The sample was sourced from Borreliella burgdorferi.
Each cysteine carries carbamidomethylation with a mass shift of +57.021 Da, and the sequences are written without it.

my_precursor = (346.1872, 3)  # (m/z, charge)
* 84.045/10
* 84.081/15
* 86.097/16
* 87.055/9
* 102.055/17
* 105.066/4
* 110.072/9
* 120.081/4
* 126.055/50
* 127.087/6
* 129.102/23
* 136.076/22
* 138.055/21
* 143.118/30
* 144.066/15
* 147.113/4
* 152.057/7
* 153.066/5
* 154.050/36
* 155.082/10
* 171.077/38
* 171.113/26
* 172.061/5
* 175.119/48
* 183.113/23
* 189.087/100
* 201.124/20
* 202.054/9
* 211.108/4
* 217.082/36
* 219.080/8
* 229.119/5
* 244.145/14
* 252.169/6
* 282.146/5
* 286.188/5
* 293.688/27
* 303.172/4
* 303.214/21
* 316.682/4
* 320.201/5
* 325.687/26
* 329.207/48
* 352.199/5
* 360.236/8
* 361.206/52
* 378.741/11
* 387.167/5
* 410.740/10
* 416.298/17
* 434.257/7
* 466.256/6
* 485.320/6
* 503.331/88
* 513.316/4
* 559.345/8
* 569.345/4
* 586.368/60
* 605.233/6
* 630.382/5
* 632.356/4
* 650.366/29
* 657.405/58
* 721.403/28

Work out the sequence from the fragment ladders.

The precursor appears at m/z 346.1872 with charge 3+; its neutral mass is 1035.540 Da.

y ions, from the C-terminus, starting at water plus a proton (19.018):
y1 175.119: +156.101 = R
y2 303.214: +128.095 = K
y3 416.298: +113.084 = L/I
y4 503.331: +87.033 = S
y5 650.366: +147.035 = M(+15.99)
y6 721.403: +71.037 = A
Last y ion to whole peptide (MH+): 315.14 = a stretch of undetermined residues

Putting the steps together: {315.14}AM(ox)SLKR. This is not a full sequence. Any L could be I.

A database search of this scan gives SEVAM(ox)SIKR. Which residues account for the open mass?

315.14: SEV, 315.143 by calculation
Total: 1035.538 Da calculated, 1035.540 Da from the precursor.

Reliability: almost certain
Annotation: 175.119 is y(1), 303.214 is y(2), 416.298 is y(3), 503.331 is y(4), 252.169 is y(4)++, 650.366 is y(5), 325.687 is y(5)++, 721.403 is y(6), 361.206 is y(6)++, 410.740 is y(7)++, 217.082 is b(2), 286.188 is y(2)-NH3, 485.320 is y(4)-H2O, 586.368 is y(5)-CH4SO, 632.356 is y(5)-H2O, 293.688 is y(5)-CH4SO++, 316.682 is y(5)-H2O++, 657.405 is y(6)-CH4SO, 329.207 is y(6)-CH4SO++, 352.199 is y(6)-H2O++, 378.741 is y(7)-CH4SO++, 466.256 is y(8)-H2O++, 189.087 is a(2), 143.118 is int. VA-CO, 171.113 is int. VA, 183.113 is int. SI-H2O, 201.124 is int. SI, 211.108 is int. EV-H2O, 219.080 is int. AM(ox), 229.119 is int. EV, 84.045 is imm E-H2O, 84.081 is imm K-NH3, 86.097 is imm L/I, 102.055 is imm E